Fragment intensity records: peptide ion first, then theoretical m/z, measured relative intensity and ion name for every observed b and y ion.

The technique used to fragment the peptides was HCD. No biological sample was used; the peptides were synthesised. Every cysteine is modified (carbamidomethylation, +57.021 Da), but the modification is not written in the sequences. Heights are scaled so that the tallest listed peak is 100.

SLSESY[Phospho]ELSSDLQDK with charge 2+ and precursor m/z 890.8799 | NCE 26
147.11 11 (y_1)
201.12 14 (b_2)
262.14 26 (y_2)
288.16 7 (b_3)
417.20 9 (b_4)
503.28 11 (y_4)
618.31 21 (y_5)
682.78 9 (y_11²⁺)
705.34 42 (y_6)
790.82 59 (y_13²⁺)
792.37 100 (y_7)
905.46 46 (y_8)
1034.50 27 (y_9)
1277.53 33 (y_10)
1364.56 50 (y_11)
1580.64 11 (y_13)

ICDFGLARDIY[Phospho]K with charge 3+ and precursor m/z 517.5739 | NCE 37
147.11 37 (y_1)
274.12 14 (b_2)
389.15 7 (b_3)
390.14 100 (y_2)
423.20 7 (y_6²⁺)
479.74 14 (y_7²⁺)
503.23 24 (y_3)
508.25 45 (y_8²⁺)
581.79 98 (y_9²⁺)
593.24 4 (b_5)
618.25 11 (y_4)
639.30 54 (y_10²⁺)
719.32 55 (y_11²⁺)
845.39 52 (y_6)
958.48 20 (y_7)
1015.50 86 (y_8)
1048.49 17 (b_9)
1162.57 27 (y_9)
1277.59 8 (y_10)

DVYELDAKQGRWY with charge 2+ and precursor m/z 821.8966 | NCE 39
182.08 7 (y_1)
215.10 100 (b_2)
368.16 8 (y_2)
378.17 34 (b_3)
419.22 5 (y_6²⁺)
454.74 5 (y_7²⁺)
507.21 12 (b_4)
512.25 3 (y_8²⁺)
524.26 7 (y_3)
568.80 3 (y_9²⁺)
581.28 38 (y_4)
620.29 2 (b_5)
638.32 2 (b_11²⁺)
709.34 44 (y_5)
837.44 23 (y_6)
908.47 70 (y_7)
1023.50 41 (y_8)
1136.58 28 (y_9)
1265.63 16 (y_10)
1428.69 10 (y_11)